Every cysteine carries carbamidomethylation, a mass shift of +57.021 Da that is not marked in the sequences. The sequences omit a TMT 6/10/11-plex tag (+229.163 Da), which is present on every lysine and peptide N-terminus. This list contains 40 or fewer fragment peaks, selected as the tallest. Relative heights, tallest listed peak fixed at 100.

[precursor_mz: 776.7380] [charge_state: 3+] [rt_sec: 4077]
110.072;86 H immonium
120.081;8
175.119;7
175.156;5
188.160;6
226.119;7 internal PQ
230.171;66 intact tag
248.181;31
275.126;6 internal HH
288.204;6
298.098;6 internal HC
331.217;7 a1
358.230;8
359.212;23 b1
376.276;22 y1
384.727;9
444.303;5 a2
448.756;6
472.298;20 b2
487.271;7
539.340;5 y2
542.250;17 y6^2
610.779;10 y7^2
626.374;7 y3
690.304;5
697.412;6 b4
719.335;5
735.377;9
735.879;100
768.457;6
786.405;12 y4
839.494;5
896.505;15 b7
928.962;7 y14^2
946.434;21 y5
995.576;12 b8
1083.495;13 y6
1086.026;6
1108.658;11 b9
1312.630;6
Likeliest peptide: ELPQAAGVLHHCCSYK (confident)
Mods: only the fixed ones; Precursor mass error: +0.1 ppm; Bond coverage: 12 of 15; Measured neutral mass: 2327.192 Da; Order taken from the database: P3-Q4, A5-G7

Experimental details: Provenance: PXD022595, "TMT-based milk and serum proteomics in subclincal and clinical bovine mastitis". The analysed material came from Bos taurus. The sample: material: serum. Peptides were produced with trypsin as the protease. Instrument of acquisition: Q Exactive.